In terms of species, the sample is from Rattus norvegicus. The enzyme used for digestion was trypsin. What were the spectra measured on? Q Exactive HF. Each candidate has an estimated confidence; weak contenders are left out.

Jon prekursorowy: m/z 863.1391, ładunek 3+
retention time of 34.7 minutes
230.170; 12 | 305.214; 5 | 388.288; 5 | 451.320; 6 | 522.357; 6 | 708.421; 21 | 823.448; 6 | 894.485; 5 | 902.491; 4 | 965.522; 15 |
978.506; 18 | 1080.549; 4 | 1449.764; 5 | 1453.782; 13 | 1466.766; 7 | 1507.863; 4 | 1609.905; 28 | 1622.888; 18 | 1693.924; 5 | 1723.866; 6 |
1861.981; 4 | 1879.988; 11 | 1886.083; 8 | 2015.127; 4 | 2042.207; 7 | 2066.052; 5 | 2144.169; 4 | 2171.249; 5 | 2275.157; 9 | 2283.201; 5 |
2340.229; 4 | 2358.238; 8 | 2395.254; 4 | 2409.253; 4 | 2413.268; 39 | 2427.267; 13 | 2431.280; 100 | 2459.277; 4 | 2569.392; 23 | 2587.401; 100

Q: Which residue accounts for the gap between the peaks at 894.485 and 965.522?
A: The separation is 71.037, consistent with alanine (A) at residue mass 71.037.

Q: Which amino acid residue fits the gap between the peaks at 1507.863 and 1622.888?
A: Between the peaks lies a gap of 115.025, matching aspartate (D), for which the residue mass is 115.027.

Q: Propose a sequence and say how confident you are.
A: ESAEEK(+304.21)PK(+304.21)DAADGEAK(+304.21) 99%

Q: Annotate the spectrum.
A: 451.32 -> y1, 522.36 -> y2, 708.42 -> y4, 823.45 -> y5, 894.49 -> y6, 965.52 -> y7, 1080.55 -> y8, 1609.91 -> y10, 2042.21 -> y11, 2171.25 -> y12, 978.51 -> b6, 1507.86 -> b8, 1622.89 -> b9, 1693.92 -> b10, 1879.99 -> b12, 2066.05 -> b14, 1861.98 -> b12-H2O, 2587.40 -> p, 902.49 -> internal-PK(+304.21)DAAD, 305.21 -> tag ion

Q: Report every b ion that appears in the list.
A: b6, b8, b9, b10, b12 and b14.

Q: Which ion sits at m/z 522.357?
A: m/z 522.357 is assigned as y2, that is, the last 2 residues (AK), charge 1+.

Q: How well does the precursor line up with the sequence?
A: The deviation from the calculated m/z of 863.1392 is -0.2 ppm.

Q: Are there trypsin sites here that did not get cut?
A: Cleavage did not occur after K8; the total is 1.